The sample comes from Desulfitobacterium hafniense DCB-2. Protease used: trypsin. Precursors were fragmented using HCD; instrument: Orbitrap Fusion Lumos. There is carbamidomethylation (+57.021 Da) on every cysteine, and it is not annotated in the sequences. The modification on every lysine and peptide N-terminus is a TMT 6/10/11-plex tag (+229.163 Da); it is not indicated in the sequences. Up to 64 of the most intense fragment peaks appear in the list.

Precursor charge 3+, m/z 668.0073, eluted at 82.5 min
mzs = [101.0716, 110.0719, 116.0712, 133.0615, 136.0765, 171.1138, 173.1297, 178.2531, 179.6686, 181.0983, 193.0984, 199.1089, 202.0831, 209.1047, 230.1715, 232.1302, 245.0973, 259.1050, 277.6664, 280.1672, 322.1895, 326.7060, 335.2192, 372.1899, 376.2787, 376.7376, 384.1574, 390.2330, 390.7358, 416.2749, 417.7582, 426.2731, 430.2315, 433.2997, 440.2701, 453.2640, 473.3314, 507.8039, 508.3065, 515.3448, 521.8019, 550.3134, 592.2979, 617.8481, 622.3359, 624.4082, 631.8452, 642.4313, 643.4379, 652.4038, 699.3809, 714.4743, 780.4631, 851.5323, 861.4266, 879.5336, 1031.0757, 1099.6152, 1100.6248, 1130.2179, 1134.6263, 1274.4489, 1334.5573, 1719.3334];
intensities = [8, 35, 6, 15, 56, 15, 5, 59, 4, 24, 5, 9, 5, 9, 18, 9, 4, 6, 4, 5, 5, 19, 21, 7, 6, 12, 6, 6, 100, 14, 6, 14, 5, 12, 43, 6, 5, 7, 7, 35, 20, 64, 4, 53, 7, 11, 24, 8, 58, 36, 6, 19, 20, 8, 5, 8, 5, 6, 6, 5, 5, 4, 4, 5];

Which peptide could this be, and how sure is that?
SVVHQVYGYYM[Oxidation]PTVN
Confidence: 0.98

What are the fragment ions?
* 390.7358 = b5++
* 550.3134 = b8++
* 136.0765 = Y immonium
* 440.2701 = b6++
* 652.4038 = b4
* 110.0719 = H immonium
* 515.3448 = b3
* 181.0983 = int PT-H2O
* 631.8452 = b9++
* 780.4631 = b5
* 521.8019 = b7++
* 326.7060 = b4++
* 230.1715 = cleaved tag
* 133.0615 = y1
* 171.1138 = int PT-CO
* 416.2749 = b2
* 624.4082 = a4
* 199.1089 = int PT
* 232.1302 = y2
* 101.0716 = Q immonium
* 879.5336 = b6
* 851.5323 = a6
* 1100.6248 = b8 isotope
* 1099.6152 = b8
* 384.1574 = int YGY
* 430.2315 = y4
* 245.0973 = int M[Oxidation]P

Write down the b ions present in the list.
b2, b3, b4, b5, b6, b7, b8 and b9.

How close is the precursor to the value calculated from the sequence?
The theoretical m/z is 668.0029, which gives an error of +6.6 ppm.